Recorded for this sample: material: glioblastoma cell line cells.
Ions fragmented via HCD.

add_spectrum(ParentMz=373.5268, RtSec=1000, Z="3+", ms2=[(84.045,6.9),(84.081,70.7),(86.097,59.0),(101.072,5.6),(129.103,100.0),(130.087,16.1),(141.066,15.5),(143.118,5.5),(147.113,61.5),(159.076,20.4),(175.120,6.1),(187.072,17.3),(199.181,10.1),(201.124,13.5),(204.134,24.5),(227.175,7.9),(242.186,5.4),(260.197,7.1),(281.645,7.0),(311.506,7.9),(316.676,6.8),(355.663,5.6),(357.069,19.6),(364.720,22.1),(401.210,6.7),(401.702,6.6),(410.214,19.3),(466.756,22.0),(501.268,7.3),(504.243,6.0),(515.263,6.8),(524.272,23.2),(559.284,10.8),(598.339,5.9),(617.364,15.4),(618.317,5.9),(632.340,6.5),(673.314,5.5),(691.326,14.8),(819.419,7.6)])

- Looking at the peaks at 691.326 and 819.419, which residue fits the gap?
  The interval measures 128.093 and matches lysine (K), residue mass 128.095.

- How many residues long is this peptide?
  Peptide length = 10 residues.

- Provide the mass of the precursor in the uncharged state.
  (m/z − 1.00728) × 3 = 1117.559 Da.

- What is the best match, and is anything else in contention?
  ADIKEDKDGK (highly likely)

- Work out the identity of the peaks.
  * 84.045 = imm E-H2O
* 84.081 = imm K-NH3
* 86.097 = imm L/I
* 129.103 = y1-H2O
* 130.087 = y1-NH3
* 147.113 = y1
* 159.076 = a2
* 187.072 = b2
* 204.134 = y2
* 242.186 = int(IK)
* 281.645 = y5 2+
* 311.506 = y8 3+
* 401.210 = y7-H2O 2+
* 401.702 = y7-NH3 2+
* 410.214 = y7 2+
* 466.756 = y8 2+
* 501.268 = int(KEDK)
* 515.263 = y9-H2O 2+
* 524.272 = y9 2+
* 673.314 = y6-H2O
* 691.326 = y6
* 819.419 = y7